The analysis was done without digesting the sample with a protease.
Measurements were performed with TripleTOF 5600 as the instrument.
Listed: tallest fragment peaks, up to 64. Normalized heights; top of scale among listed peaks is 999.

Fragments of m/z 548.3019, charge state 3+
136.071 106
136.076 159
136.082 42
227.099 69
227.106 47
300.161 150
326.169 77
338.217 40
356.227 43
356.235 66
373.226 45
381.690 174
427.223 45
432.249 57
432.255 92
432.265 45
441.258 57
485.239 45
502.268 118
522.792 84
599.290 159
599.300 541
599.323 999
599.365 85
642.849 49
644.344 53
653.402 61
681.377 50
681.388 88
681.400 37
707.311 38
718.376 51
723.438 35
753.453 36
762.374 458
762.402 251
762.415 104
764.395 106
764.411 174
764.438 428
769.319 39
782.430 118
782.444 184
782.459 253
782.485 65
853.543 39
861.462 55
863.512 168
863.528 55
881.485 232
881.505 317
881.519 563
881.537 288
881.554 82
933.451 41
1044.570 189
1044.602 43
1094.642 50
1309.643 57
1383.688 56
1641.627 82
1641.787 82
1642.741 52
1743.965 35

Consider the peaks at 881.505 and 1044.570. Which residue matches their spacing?
The gap comes to 163.065. The residue that fits is tyrosine (Y), residue mass 163.063.

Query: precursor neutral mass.
1641.884 Da [(m/z − 1.00728) × 3].

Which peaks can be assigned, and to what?
y3	373.23
y4	502.27
y5	599.32
y5(2+)	300.16
y6	762.37
y6(2+)	381.69
y7	861.46
y11(2+)	644.34
b3	356.23
b6	681.39
b7	782.44
b8	881.51
b8(2+)	441.26
b9	1044.57
b9(2+)	522.79
b13(2+)	764.41
y4-NH3	485.24
b3-H2O	338.22
b7-H2O	764.44
b8-H2O	863.51
b8-H2O(2+)	432.26
a6	653.40
int. PE	227.11
int. PEV	326.17
int. PEVT	427.22
immonium Y	136.08

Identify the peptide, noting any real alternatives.
KVQPEVTVYPERTP
Confidence: almost certain, 99%
Runners-up: none

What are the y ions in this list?
y3, y4, y5, y6, y7 and y11.